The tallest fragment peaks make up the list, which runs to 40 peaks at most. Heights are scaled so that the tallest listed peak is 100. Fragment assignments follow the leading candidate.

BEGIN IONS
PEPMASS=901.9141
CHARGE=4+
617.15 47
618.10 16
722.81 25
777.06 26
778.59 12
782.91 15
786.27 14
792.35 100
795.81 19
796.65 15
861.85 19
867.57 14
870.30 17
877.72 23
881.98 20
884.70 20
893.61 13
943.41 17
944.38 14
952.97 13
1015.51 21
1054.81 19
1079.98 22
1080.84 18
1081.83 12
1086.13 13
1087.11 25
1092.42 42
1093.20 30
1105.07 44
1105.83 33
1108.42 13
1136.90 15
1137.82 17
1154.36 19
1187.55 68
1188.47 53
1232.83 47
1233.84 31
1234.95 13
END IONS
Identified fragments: 778.59 is y6, 1232.83 is y10, 1079.98 is b19^2, 1108.42 is b20^2, 1136.90 is b21^2, 943.41 is b26^3, 1233.84 is y10 M+1
Top candidate: M(ox)KPGFNPASGGRPEFYFEEGGTPEEVDW(diox)IGQK - speculative

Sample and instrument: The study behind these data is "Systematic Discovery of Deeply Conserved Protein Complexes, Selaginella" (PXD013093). This one is from Selaginella moellendorffii. enzyme=trypsin. Spectra from Orbitrap Fusion Lumos. Fragments were measured at unit resolution, so match them within 0.5 m/z.